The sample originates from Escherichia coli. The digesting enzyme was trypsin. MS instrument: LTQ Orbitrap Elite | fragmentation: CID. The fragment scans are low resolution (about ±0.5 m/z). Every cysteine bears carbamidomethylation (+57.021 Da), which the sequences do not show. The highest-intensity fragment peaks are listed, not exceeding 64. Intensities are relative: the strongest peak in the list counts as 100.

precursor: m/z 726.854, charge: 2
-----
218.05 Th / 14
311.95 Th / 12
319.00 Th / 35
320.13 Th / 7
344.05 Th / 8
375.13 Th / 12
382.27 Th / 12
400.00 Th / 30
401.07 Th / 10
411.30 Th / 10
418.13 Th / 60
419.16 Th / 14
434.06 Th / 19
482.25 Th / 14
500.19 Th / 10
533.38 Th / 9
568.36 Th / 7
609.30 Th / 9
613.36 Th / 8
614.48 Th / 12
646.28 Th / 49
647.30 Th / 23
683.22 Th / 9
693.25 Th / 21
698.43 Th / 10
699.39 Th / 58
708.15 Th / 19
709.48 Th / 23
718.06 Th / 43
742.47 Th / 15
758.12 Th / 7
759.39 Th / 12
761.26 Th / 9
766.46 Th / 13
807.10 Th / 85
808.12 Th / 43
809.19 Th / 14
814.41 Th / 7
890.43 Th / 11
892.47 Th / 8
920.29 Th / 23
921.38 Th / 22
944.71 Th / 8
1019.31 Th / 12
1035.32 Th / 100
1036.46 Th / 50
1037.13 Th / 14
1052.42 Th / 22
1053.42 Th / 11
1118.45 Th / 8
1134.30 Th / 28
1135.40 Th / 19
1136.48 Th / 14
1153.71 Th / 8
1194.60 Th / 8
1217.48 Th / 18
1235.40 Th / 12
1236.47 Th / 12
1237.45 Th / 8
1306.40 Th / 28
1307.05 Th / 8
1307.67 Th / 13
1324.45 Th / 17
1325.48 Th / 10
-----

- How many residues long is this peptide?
  The peptide is 12 residues long.

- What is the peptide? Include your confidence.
  YNREEDIDVTAK
Reliability: confident, 99%
Other contenders: none

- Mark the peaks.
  {"y2": 218.05, "y3": 319.00, "y4": 418.13, "y4 13C": 419.16, "b3": 434.06, "y6": 646.28, "y6 13C": 647.30, "p-H2O^2": 718.06, "y7": 761.26, "b6": 807.10, "b6 13C": 808.12, "y8": 890.43, "b7": 920.29, "y9": 1019.31, "b8": 1035.32, "b8 13C": 1036.46, "b9": 1134.30, "b9 13C": 1135.40, "b10-H2O": 1217.48, "b10": 1235.40, "b10 13C": 1236.47, "b11": 1306.40}

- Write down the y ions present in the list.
  y2, y3, y4, y6, y7, y8 and y9.

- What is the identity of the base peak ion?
  The identity of the m/z 1035.32 peak is b8: the first 8 residues (YNREEDID), charge 1+.

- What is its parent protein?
  Uncharacterized chaperone protein YegD (yegD, P36928), residues 73 to 84.

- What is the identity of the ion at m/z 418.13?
  The identity of the m/z 418.13 peak is y4: the last 4 residues (VTAK), charge 1+.